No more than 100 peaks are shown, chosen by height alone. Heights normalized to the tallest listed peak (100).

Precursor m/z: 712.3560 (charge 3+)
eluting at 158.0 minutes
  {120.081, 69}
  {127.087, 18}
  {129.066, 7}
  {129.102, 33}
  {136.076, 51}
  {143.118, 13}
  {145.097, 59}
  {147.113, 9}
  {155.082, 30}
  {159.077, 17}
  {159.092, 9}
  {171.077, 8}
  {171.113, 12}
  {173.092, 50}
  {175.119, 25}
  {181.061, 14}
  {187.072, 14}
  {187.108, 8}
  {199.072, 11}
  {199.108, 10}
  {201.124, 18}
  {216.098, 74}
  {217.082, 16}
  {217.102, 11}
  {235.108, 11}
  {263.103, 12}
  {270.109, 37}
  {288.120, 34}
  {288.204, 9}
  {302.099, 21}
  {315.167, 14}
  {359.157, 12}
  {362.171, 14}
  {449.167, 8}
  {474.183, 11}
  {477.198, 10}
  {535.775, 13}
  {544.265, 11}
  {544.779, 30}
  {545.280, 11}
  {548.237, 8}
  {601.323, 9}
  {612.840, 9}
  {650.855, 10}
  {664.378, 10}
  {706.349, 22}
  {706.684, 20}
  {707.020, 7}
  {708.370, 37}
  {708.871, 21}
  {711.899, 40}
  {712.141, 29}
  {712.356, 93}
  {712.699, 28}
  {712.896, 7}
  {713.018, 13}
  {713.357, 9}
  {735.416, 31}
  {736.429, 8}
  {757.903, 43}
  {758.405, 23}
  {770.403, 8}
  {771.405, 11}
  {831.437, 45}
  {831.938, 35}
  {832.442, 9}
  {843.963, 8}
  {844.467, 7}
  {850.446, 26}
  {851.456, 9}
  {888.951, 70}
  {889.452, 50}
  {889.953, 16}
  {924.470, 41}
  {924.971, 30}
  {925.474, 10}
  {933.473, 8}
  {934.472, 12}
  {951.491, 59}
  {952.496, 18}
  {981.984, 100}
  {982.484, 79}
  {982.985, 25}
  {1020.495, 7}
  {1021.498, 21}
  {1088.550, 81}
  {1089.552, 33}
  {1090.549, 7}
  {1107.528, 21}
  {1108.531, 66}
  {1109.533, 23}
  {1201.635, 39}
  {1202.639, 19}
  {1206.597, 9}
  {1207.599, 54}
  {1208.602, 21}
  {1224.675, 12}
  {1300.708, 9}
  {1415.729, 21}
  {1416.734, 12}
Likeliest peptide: ATDADFVDVIHTDAGVYGLR (high)
PTMs: none
Formula: C94H143N25O32
Monoisotopic mass: 2134.0331 Da
Precursor error: +6.1 ppm
Intensity explained: 73%
Cleavages seen: 15 of 19
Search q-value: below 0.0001
Observed mass: 2134.046 Da
Stretches of unproven order: A1-T2, G15-G18
Assigned peaks: 120.081 imm. F, 129.066 internal-AG, 136.076 imm. Y, 143.118 internal-GL-CO, 145.097 a2, 155.082 b2-H2O, 159.077 internal-DA-CO, 171.113 internal-GL, 173.092 b2, 175.119 y1, 187.072 internal-DA, 199.072 internal-TD-H2O, 217.082 internal-TD, 235.108 internal-DF-CO, 263.103 internal-DF, 270.109 b3-H2O, 288.120 b3, 288.204 y2, 302.099 internal-DAD, 359.157 b4, 362.171 internal-DFV, 449.167 internal-DADF, 474.183 b5, 477.198 internal-DFVD, 535.775 y10-H2O^2, 544.779 y10^2, 545.280 y10^2 M+1, 601.323 y11^2, 650.855 y12^2, 664.378 y6, 706.349 precursor-H2O^3, 706.684 precursor-H2O^3 M+1, 707.020 precursor-H2O^3 M+2, 708.370 y13^2, 708.871 y13^2 M+1, 712.356 precursor^3, 735.416 y7, 757.903 y14^2, 758.405 y14^2 M+1, 831.437 y15^2, 831.938 y15^2 M+1, 832.442 y15^2 M+2, 850.446 y8, 851.456 y8 M+1, 888.951 y16^2, 889.452 y16^2 M+1, 889.953 y16^2 M+2, 924.470 y17^2, 924.971 y17^2 M+1, 925.474 y17^2 M+2, 933.473 y9-H2O, 934.472 y9-NH3, 951.491 y9, 952.496 y9 M+1, 981.984 y18^2, 982.484 y18^2 M+1, 982.985 y18^2 M+2, 1088.550 y10, 1089.552 y10 M+1, 1090.549 y10 M+2, 1201.635 y11, 1202.639 y11 M+1, 1300.708 y12, 1415.729 y13, 1416.734 y13 M+1

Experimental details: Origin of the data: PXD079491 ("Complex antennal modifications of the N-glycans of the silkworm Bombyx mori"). The material is from Bombyx mori. Recorded for this sample: extract: HILIC glycopeptide enrichment, trypsin in-solution digest. Cleaved with trypsin. Peptides were fragmented with HCD and the spectra were recorded on Q Exactive HF.